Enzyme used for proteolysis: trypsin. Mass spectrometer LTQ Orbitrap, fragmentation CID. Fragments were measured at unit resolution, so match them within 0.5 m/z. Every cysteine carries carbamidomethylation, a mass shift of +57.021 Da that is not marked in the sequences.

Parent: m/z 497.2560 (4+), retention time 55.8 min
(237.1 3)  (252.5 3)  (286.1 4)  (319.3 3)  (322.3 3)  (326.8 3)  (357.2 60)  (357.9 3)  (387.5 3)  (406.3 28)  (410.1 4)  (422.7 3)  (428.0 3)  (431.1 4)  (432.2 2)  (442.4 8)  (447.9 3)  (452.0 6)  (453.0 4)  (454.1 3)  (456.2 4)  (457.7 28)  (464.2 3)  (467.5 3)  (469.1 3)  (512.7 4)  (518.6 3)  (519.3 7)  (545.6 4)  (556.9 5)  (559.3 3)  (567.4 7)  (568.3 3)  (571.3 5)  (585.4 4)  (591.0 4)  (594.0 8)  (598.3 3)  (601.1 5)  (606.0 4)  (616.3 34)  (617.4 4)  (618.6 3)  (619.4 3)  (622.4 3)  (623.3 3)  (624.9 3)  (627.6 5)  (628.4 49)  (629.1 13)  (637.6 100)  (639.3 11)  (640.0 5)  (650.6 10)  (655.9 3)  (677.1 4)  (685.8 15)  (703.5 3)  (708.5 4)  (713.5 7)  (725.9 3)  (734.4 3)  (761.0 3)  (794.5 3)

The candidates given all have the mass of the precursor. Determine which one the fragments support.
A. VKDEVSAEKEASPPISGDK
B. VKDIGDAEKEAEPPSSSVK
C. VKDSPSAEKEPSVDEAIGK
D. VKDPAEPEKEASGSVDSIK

A
b and y ion matches: 17 for A, 4 for B, 7 for C and 5 for D.

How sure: confident
Ions assigned: 357.2 y7^2; 406.3 y4; 457.7 b13^3; 519.3 y5; 571.3 b5; 598.3 y6-H2O; 616.3 y6; 617.4 y6 13C; 628.4 b12-H2O^2; 637.6 b12^2; 685.8 b13^2; 713.5 y7